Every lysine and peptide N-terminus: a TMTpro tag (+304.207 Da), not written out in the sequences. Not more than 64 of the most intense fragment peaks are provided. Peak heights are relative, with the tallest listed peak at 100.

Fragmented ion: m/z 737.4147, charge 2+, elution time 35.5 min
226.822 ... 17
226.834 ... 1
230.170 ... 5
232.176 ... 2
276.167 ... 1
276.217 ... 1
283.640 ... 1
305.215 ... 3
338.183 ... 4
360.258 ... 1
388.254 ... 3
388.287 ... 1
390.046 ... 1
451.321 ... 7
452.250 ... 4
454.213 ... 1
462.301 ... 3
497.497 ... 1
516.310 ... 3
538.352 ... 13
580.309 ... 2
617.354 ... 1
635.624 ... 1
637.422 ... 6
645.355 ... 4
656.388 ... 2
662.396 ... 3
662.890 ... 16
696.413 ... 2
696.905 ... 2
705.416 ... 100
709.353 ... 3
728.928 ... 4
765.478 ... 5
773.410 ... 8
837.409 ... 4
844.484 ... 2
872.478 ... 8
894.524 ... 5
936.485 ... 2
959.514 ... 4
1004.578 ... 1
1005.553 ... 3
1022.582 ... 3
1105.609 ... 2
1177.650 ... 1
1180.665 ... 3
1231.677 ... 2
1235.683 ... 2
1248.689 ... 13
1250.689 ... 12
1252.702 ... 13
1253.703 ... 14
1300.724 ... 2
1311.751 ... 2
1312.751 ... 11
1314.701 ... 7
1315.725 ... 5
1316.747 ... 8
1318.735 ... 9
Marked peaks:
ion	m/z
prec-64^2	705.416
y2	538.352
b5-64	872.478
b4-64	773.410
y1	451.321
y3	637.422
y4	765.478
y5	894.524
b4	837.409
b1	452.250
b3-64	645.355
b6-64	959.514
y6	1022.582
b3	709.353
cleaved tag	305.215
y6-17	1005.553
b2-64	516.310
b2	580.309
b5	936.485
y6-18	1004.578
Suggested sequence: M[Oxidation]QEQVSK
Certainty: very strong, 99%
Mods: oxidation on M1; Formula: C50[13C]14H110N12[15N]4O20S; Monoisotopic mass: 1472.8154 Da; Precursor error: -0.4 ppm; Share of listed intensity explained: 51%; Protein: DapD protein (dapD, Q6MM68); Location: 1-7; Protein's organism: Bdellovibrio bacteriovorus; Order not shown by the fragments: none

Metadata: Taxonomy: Bdellovibrio bacteriovorus HD100. Conditions of this sample: strain: HD100 and K-12 MG1655; material: cell pellet; genotype: wild type; medium: Ca/HEPES buffer. Digestion of the proteins employed trypsin. MS instrument: Orbitrap Fusion Lumos.